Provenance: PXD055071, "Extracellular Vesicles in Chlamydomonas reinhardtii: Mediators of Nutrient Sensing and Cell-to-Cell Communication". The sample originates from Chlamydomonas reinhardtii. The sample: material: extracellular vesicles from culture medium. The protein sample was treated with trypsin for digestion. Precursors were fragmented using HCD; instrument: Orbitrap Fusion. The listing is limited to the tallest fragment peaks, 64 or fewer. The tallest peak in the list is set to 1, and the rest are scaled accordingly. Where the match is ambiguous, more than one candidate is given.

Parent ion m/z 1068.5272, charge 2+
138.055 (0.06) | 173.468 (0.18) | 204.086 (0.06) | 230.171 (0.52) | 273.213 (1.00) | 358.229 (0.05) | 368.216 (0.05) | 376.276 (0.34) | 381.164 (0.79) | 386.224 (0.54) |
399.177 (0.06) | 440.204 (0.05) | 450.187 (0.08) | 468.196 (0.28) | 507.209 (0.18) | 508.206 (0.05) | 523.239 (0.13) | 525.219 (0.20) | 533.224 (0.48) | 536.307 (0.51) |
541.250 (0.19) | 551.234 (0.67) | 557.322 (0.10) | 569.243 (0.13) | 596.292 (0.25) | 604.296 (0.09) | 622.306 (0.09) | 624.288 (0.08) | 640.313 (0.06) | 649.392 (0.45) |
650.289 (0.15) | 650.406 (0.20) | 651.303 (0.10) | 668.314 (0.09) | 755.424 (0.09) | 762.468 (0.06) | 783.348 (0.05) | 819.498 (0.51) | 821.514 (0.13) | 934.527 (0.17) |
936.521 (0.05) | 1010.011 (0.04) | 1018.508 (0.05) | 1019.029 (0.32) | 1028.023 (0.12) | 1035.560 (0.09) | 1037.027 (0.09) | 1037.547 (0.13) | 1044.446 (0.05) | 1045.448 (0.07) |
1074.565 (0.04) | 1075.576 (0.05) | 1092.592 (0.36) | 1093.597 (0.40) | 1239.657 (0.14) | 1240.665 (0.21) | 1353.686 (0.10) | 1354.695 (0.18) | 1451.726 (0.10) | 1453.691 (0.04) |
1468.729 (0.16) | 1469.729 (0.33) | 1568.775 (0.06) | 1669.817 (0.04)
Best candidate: [TMT6plex]-C[Trioxidation]STVDNFGTDGIIC[Carbamidomethyl]K[TMT6plex] - 90%
Modifications: a TMT 6/10/11-plex tag on the N-terminus, trioxidation on C1, carbamidomethylation on C14 and a TMT 6/10/11-plex tag on K15
Chemical formula: C83[13C]8H148N20[15N]2O32S2
Theoretical neutral mass: 2135.0281 Da
Precursor error: +5.5 ppm
Intensity explained: 52%
Bonds covered: 14 of 14
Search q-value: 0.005
Protein: Uncharacterized protein (CHLRE_07g321400v5, A0A2K3DJ22)
Position in protein: 443-457
Measured neutral mass: 2135.040 Da
Order not fixed by the main ion series: none
Labelled peaks: 230.171 intact tag, 376.276 y1, 381.164 b1, 440.204 a2, 450.187 b2-H2O, 468.196 b2, 536.307 y2, 541.250 a3, 551.234 b3-H2O, 569.243 b3, 640.313 a4, 649.392 y3, 668.314 b4, 762.468 y4, 783.348 b5, 819.498 y5, 934.527 y6, 1035.560 y7, 1044.446 b7, 1045.448 b7 isotope, 1074.565 y8-H2O, 1075.576 y8-NH3, 1092.592 y8, 1093.597 y8 isotope, 1239.657 y9, 1353.686 y10, 1451.726 y11-NH3, 1468.729 y11